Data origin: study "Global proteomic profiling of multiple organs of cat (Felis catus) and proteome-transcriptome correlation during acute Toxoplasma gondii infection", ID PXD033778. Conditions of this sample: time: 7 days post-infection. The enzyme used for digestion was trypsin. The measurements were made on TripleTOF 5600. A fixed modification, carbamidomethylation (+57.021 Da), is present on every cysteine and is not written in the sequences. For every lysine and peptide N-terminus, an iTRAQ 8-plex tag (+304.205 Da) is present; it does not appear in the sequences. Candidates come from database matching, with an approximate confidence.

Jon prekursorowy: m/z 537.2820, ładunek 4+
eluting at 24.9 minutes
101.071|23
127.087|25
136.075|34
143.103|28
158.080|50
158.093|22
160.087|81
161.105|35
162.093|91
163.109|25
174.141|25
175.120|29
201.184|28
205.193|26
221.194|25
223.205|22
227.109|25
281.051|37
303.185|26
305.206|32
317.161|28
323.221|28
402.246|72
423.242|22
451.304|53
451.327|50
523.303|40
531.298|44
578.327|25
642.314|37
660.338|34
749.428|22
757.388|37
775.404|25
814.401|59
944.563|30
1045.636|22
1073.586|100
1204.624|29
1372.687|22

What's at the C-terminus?
Arginine, written R.

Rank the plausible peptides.
TGRPEVEMQGPEEGLGR [good]

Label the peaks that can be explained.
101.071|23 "imm. Q"
127.087|25 "unknown"
136.075|34 "unknown"
143.103|28 "unknown"
158.080|50 "unknown"
158.093|22 "y1-17"
160.087|81 "unknown"
161.105|35 "unknown"
162.093|91 "unknown"
163.109|25 "unknown"
174.141|25 "unknown"
175.120|29 "y1"
201.184|28 "unknown"
205.193|26 "unknown"
221.194|25 "unknown"
223.205|22 "unknown"
227.109|25 "unknown"
281.051|37 "unknown"
303.185|26 "unknown"
305.206|32 "unknown"
317.161|28 "unknown"
323.221|28 "unknown"
402.246|72 "y4"
423.242|22 "b5^2"
451.304|53 "unknown"
451.327|50 "unknown"
523.303|40 "unknown"
531.298|44 "y5"
578.327|25 "unknown"
642.314|37 "y6-18"
660.338|34 "y6"
749.428|22 "unknown"
757.388|37 "y7"
775.404|25 "unknown"
814.401|59 "y8"
944.563|30 "b6"
1045.636|22 "unknown"
1073.586|100 "b7"
1204.624|29 "b8"
1372.687|22 "b10-17"

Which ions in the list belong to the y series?
y1, y4, y5, y6, y7 and y8.

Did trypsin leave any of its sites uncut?
Missed sites: 0.

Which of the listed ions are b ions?
b5, b6, b7 and b8.

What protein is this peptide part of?
Bromodomain adjacent to zinc finger domain 2A (BAZ2A, A0ABI7XEC2), residues 1031 to 1047.